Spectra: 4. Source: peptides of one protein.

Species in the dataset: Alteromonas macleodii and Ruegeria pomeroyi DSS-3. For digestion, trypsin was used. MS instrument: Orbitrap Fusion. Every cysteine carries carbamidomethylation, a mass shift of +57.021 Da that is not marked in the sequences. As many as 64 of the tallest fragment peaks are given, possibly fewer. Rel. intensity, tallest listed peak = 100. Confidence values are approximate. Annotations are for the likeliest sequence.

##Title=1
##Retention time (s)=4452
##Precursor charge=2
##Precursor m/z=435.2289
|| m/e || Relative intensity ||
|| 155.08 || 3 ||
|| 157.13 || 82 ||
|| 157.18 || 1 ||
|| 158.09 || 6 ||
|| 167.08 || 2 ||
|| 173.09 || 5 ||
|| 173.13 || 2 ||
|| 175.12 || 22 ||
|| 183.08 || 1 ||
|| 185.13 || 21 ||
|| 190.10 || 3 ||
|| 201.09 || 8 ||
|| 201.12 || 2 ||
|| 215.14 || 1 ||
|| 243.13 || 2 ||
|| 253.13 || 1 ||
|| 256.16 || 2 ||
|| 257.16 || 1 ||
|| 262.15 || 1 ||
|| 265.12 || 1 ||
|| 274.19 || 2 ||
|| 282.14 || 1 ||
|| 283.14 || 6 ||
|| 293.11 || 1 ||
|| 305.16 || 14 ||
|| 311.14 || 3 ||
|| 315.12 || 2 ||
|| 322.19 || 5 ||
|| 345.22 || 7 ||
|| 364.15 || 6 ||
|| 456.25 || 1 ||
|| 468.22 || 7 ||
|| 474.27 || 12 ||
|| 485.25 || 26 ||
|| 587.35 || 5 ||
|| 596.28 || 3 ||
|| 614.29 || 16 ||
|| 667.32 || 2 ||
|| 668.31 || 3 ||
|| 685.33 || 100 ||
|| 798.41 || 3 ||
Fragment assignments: {"y1 +R": 175.12, "y2 +F": 322.19, "y3 +Y": 485.25, "y4 +E": 614.29, "y5 +A": 685.33, "y6 +I": 798.41, "b2 +AI": 185.13, "b3 +A": 256.16, "y1-NH3": 158.09, "y2-NH3": 305.16, "y3-NH3": 468.22, "y4-H2O": 596.28, "y5-H2O": 667.32, "y5-NH3": 668.31, "a2": 157.13, "internal AE-CO": 173.09, "internal AE-H2O": 183.08, "internal AE": 201.09, "internal EY-CO": 265.12, "internal YF-CO": 283.14, "internal EY": 293.11, "internal YF": 311.14, "internal AEY": 364.15}
ID: AIAEYFR, 0.99

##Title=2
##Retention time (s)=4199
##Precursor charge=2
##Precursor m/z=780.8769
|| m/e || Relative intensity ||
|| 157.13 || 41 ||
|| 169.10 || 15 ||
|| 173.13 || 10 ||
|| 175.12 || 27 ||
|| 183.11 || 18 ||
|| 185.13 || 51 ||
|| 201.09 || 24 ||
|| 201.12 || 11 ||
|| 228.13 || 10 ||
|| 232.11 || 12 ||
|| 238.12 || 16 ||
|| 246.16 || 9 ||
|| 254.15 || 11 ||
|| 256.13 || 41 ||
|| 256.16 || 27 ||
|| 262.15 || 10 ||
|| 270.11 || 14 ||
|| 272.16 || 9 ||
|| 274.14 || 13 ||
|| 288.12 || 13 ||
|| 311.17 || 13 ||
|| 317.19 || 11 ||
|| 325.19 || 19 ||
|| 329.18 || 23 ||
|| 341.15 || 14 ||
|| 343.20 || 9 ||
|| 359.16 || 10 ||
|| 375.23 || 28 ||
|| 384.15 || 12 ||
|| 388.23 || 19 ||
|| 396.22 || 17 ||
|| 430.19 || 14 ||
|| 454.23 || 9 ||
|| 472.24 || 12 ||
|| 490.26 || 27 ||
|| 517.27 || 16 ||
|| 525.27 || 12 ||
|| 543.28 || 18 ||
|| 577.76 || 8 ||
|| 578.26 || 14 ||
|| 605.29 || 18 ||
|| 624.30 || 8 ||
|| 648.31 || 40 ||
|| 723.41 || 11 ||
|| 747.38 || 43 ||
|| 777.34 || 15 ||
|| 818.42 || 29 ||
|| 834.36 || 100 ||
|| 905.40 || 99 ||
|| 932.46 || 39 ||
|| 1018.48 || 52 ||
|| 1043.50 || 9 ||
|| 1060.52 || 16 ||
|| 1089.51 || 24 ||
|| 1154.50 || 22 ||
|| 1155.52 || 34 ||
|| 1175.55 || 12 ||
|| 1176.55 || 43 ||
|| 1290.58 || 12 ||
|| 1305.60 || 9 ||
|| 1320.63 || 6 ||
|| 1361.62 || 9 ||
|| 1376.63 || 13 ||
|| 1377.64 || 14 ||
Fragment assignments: {"y1 +R": 175.12, "y2 +S": 262.15, "y3 +I": 375.23, "y4 +D": 490.26, "y5 +D": 605.29, "y7 +GD": 777.34, "y8 +G": 834.36, "y9 +A": 905.40, "y10 +L": 1018.48, "y11 +A": 1089.51, "y12 +S": 1176.55, "y14 +AE": 1376.63, "b2 +AI": 185.13, "b3 +A": 256.16, "b5 +ES": 472.24, "b6 +A": 543.28, "b5-H2O": 454.23, "b6-H2O": 525.27, "a2": 157.13, "internal AE": 201.09, "internal AES-H2O": 270.11, "internal AES": 288.12, "internal SALA": 343.20, "internal AESA": 359.16, "y14 M+1": 1377.64}
ID: AIAESALAGGDDDISR, 0.99
Further peaks fit a co-eluting peptide: LSADDQNAVMEAAAR (2+, m/z 781.37): b2 201.12, y2 246.16, b3 272.16, y3 317.19, y4 388.23, y5 517.27, y6 648.31, y7 747.38, y8 818.42, y9 932.46, y10 1060.52, y11 1175.55, y12 1290.58

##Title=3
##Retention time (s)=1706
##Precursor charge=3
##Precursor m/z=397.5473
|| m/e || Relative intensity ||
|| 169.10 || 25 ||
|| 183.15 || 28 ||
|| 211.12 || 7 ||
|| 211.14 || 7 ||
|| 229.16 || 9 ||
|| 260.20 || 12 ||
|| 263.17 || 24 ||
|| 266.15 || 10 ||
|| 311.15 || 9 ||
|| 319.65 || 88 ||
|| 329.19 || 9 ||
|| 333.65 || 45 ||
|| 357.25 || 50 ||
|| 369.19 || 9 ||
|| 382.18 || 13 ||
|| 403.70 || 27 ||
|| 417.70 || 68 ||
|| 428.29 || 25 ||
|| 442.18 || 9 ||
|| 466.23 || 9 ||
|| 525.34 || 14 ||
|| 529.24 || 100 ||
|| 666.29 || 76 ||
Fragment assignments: {"y2 +LK": 260.20, "y3 +P": 357.25, "y4 +A": 428.29, "y5 +P": 525.34, "y5²⁺": 263.17, "b5": 529.24, "b6 +H": 666.29, "b6²⁺": 333.65, "b7²⁺ +P": 382.18, "b8²⁺ +A": 417.70, "b9²⁺ +P": 466.23, "b2-NH3": 211.12, "internal PA": 169.10, "internal PL-CO": 183.15, "internal PL": 211.14, "internal PAP": 266.15}
ID: ARGEDHPAPLK, 0.99

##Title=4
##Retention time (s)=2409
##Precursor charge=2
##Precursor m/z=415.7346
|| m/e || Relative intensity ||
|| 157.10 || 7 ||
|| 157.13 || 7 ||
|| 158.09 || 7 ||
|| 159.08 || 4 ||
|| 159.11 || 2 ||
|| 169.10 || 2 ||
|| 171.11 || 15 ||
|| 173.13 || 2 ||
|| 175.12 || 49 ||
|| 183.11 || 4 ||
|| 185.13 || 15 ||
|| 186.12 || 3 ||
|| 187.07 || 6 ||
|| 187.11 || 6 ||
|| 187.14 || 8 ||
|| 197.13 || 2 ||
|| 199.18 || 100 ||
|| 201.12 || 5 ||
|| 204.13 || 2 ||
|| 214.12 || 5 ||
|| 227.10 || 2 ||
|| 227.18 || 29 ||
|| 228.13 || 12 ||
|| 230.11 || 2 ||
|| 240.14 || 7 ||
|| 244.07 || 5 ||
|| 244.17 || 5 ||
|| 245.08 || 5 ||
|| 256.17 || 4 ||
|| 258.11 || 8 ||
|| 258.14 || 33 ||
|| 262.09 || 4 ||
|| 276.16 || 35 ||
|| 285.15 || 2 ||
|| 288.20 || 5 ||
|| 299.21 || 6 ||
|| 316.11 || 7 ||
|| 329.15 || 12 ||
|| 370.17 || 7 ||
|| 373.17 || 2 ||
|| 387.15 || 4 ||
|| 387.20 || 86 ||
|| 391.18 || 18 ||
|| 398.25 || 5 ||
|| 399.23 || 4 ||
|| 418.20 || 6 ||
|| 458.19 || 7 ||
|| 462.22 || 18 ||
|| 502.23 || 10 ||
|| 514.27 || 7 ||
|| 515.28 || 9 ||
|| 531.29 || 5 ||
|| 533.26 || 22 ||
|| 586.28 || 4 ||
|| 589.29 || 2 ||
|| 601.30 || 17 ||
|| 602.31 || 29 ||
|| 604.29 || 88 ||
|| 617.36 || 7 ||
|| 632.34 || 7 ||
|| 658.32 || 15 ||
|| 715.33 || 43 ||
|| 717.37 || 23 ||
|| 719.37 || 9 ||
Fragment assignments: {"y2 +EK": 276.16, "y3 +D": 391.18, "y4 +A": 462.22, "y5 +A": 533.26, "y6 +A": 604.29, "y7 +L": 717.37, "b2 +LL": 227.18, "y2-H2O": 258.14, "y3-H2O": 373.17, "y6-H2O": 586.28, "a2": 199.18, "internal LA-CO": 157.13, "internal AD-CO": 159.08, "internal LA": 185.13, "internal AD": 187.07, "internal AAA": 214.12, "internal DE": 245.08, "internal LAA": 256.17, "internal AAD": 258.11, "internal ADE": 316.11, "internal AAAD": 329.15, "internal AADE": 387.15}
ID: LLAAADEK, 0.99
Further peaks fit a co-eluting peptide: ISTLGGER (2+, m/z 416.73): y1 175.12, b2 201.12, y4 418.20, y5 531.29, y6 632.34, y7 719.37

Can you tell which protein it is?
Lipoprotein, putative (SPO1320, Q5LTU2, Ruegeria pomeroyi).

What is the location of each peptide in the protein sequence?
AIAEYFR (31-37), AIAESALAGGDDDISR (458-473), LLAAADEK (474-481), ARGEDHPAPLK (545-555).

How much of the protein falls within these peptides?
6% of the protein: 42 of 687 residues.